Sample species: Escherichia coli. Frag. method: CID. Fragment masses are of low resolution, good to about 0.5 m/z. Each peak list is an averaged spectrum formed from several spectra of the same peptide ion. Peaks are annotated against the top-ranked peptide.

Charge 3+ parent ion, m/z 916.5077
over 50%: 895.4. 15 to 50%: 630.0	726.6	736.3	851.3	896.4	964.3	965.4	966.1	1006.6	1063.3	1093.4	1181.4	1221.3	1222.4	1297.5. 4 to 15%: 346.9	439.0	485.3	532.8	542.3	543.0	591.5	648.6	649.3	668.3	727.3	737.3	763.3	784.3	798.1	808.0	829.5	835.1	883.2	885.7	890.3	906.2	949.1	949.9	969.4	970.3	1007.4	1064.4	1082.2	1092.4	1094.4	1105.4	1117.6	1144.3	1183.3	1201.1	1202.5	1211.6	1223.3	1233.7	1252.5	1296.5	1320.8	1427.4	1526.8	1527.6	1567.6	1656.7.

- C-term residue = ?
  Lysine (K)

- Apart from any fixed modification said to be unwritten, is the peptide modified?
  Yes, specifically oxidation on M1.

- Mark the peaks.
  y3	346.9
b8++	485.3
b10++	591.5
b5	630.0
b11++	648.6
y17-H2O+++	668.3
y12++	726.6
b6	727.3
y6	736.3
y6 isotope	737.3
b19+++	763.3
y13++	784.3
y7	851.3
b15-H2O++	883.2
y15++	890.3
b16++	949.1
y8	964.3
b8	969.4
b8 isotope	970.3
b17++	1006.6
b18++	1063.3
b9	1082.2
y9	1092.4
b19++	1144.3
b10	1181.4
b20++	1201.1
y10	1221.3
y10 isotope	1222.4
b11	1296.5
b12	1427.4

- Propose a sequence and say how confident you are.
  M(+15.99)VVRQPLELVDMVEKLDLYITVK
How sure: 99%